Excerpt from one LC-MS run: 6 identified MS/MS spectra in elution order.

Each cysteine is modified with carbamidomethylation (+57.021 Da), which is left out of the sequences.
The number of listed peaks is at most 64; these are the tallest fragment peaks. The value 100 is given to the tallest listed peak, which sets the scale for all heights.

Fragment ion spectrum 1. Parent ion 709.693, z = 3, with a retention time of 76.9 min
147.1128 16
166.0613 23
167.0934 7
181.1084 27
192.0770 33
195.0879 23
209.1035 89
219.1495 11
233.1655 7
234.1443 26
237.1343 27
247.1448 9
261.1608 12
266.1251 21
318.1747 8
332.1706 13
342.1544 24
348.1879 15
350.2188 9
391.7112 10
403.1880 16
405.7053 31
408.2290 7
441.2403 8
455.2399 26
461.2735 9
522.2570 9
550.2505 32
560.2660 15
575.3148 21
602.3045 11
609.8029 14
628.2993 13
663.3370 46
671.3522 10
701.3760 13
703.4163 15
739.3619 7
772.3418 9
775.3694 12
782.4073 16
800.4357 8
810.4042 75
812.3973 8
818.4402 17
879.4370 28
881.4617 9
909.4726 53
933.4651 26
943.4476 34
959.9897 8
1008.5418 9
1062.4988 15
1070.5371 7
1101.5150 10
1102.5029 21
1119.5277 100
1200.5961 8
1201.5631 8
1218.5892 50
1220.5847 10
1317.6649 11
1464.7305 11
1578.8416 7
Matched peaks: y1 +K (147.1128); y2 +S (234.1443); y3 +N (348.1879); y4 +L (461.2735); y5 +N (575.3148); y6 +K (703.4163); y7 +D (818.4402); y8 +D (933.4651); y9 +E (1062.4988); y10 +G (1119.5277); y10²⁺ (560.2660); y11 +V (1218.5892); y11²⁺ (609.8029); y12 +V (1317.6649); y13 +F (1464.7305); y17²⁺ (959.9897); b2 +AH (209.1035); b3 +G (266.1251); b4 +H (403.1880); b5 +F (550.2505); b6 +L (663.3370); b6²⁺ (332.1706); b7 +F (810.4042); b7²⁺ (405.7053); b8 +V (909.4726); b8²⁺ (455.2399); b9 +V (1008.5418); y7-H2O (800.4357); y10-H2O (1101.5150); y10-NH3 (1102.5029); y11-H2O (1200.5961); y11-NH3 (1201.5631); a2 (181.1084); a5 (522.2570); a7 (782.4073); HG-CO internal (167.0934); HG internal (195.0879); FV-CO internal (219.1495); FL-CO internal (233.1655); FV internal (247.1448); FL internal (261.1608); GHF internal (342.1544); FLF internal (408.2290)
Best match: AHGHFLFVVGEDDKNLNSK - confident
From protein: Bile acid-CoA:amino acid N-acyltransferase (Baat, Q63276)

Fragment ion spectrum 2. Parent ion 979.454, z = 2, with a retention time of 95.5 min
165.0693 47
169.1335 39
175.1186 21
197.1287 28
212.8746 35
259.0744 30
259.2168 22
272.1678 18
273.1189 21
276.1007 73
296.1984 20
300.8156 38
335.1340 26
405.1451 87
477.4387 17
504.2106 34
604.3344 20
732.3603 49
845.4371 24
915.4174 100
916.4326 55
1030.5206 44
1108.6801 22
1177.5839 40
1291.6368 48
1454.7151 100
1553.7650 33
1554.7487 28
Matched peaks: y1 +R (175.1186); y6 (732.3603); y7 +I (845.4371); y9 +NA (1030.5206); y10 +F (1177.5839); y11 +N (1291.6368); y13 +VY (1553.7650); b2 +M[Oxidation]Q (276.1007); b3 +E (405.1451); b4 +V (504.2106); b2-NH3 (259.0744)
Best match: M[Oxidation]QEVYNFNAINNSEIR - confident
From protein: Leukotriene A-4 hydrolase (Lta4h, P30349)

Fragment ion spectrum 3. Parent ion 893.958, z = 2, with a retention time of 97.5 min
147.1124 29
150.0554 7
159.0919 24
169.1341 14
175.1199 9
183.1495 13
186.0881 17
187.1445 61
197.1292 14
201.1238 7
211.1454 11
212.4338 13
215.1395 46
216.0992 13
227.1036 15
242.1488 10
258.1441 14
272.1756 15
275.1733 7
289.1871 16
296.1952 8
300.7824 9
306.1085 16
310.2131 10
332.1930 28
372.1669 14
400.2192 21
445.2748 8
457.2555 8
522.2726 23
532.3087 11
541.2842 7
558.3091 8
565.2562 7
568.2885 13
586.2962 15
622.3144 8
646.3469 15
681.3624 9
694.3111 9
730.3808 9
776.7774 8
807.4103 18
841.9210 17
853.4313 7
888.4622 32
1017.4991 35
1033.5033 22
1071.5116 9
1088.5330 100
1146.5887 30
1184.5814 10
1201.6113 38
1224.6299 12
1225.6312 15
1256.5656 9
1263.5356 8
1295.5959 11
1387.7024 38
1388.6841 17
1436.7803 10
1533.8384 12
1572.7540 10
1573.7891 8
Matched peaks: y1 +K (147.1124); y2 +Q (275.1733); y3 +G (332.1930); y4 +L (445.2748); y5 +S (532.3087); y6 +N (646.3469); y8 +NQ (888.4622); y9 +E (1017.4991); y10 +A (1088.5330); y11 +I (1201.6113); y12 +W (1387.7024); y14 +GQ (1572.7540); b2 +TL (215.1395); b4 +GQ (400.2192); b5 +W (586.2962); y2-NH3 (258.1441); y10-NH3 (1071.5116); y11-NH3 (1184.5814); b2-H2O (197.1292); b5-H2O (568.2885); b6-H2O (681.3624); a2 (187.1445); GQ internal (186.0881); SL internal (201.1238); GQW internal (372.1669); imm W (159.0919)
Best match: TLGQWIAENQNSLGQK - confident
From protein: Mannose-6-phosphate isomerase (Mpi, Q68FX1)

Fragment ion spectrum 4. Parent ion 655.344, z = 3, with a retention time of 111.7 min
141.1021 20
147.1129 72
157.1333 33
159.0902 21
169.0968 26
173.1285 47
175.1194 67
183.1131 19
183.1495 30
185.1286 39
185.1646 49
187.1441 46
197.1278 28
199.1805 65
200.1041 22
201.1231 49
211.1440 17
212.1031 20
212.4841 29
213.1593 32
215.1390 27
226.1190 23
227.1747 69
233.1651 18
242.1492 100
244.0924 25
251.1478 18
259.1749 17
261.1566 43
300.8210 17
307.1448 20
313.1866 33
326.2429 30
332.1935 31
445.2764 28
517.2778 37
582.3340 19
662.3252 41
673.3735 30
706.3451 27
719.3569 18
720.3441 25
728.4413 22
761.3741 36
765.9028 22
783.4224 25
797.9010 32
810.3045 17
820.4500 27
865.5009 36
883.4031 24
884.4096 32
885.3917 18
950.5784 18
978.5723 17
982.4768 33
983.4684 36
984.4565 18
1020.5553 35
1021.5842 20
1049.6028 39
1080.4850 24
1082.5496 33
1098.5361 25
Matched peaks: y1 +K (147.1129); y2 +C (307.1448); y4 +PL (517.2778); y5 +R (673.3735); y6 +F (820.4500); y8 +SL (1020.5553); y13²⁺ (797.9010); b3 +GAL (242.1492); y13-CH4SO²⁺ (765.9028)
Best match: GALQAIDQM[Oxidation]SLFRPLCK - confident
From protein: 2-hydroxyacyl-CoA lyase 2 (Ilvbl, A6K931)

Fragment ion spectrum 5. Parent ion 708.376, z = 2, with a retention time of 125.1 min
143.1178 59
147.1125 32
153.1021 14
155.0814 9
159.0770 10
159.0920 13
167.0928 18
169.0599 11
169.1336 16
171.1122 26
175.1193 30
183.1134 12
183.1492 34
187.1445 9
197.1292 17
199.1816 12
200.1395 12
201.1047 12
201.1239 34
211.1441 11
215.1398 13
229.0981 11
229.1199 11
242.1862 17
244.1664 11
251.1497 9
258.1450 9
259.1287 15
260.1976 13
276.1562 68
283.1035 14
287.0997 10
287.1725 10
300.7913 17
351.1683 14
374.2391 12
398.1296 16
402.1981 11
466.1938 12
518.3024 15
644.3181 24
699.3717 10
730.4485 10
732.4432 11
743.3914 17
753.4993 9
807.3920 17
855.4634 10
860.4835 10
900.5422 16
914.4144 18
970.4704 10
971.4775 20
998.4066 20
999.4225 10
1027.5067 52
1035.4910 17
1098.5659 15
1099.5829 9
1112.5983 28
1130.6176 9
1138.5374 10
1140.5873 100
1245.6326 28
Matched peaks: y2 +KE (276.1562); y7 (900.5422); y9 +DD (1130.6176); y10 +D (1245.6326); b2 +GL (171.1122); b8 (914.4144); b9 +L (1027.5067); b10 +L (1140.5873); y2-NH3 (259.1287); y9-H2O (1112.5983); b2-H2O (153.1021); a2 (143.1178); a3 (258.1450); p-H2O²⁺ (699.3717)
Best match: GLDDDLRELLKE - confident
From protein: Serine/threonine-protein phosphatase CPPED1 (Cpped1, Q66H71)

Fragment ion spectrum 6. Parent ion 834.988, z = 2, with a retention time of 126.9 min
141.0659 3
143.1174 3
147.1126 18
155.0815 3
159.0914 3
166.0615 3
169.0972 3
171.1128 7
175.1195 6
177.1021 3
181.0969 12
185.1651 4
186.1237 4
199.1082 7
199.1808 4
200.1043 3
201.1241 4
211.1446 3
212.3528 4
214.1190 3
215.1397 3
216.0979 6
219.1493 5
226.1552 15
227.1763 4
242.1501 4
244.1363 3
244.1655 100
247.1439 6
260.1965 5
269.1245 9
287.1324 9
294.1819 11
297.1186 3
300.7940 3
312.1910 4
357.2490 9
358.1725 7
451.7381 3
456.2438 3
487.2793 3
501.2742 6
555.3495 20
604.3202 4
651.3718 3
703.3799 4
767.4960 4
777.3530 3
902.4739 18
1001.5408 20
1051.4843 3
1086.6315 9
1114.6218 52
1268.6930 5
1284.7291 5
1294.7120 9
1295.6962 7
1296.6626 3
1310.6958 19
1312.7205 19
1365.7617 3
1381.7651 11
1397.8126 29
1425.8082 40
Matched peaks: y1 +K (147.1126); y2 +P (244.1655); y3 +L (357.2490); y5 +PT (555.3495); y7 +VL (767.4960); b7 (902.4739); b7²⁺ (451.7381); b8 +V (1001.5408); b8²⁺ (501.2742); b9 +L (1114.6218); b11 +PT (1312.7205); b12 +L (1425.8082); y2-H2O (226.1552); b11-H2O (1294.7120); b11-NH3 (1295.6962); a9 (1086.6315); a11 (1284.7291); a12 (1397.8126); PT-CO internal (171.1128); PT-H2O internal (181.0969); PT internal (199.1082); IL-CO internal (199.1808); LP internal (211.1446); TL internal (215.1397); IL internal (227.1763); LQ internal (242.1501); LPT-H2O internal (294.1819); LPT internal (312.1910); LQDV internal (456.2438)
Best match: FREILQDVLPTLPK - probable
From protein: SEC14-like lipid binding 4 (Sec14l4, D3ZUU8)
Probably mixed in: ASQAPSSFQLLYDLK, 2+, precursor 834.44. Ions: y2 (260.1965); b3 (287.1324); b4 (358.1725); y5 (651.3718); y11 (1310.6958)

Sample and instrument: The biological material was derived from Rattus norvegicus. Sample details: strain: Sprague-Dawley; material: liver; treatment: disulfiram; dose: 100 mg/kg body weight; medium: standard diet; time: 12 weeks. The protease used was trypsin. Instrument: Q Exactive; fragmentation: HCD.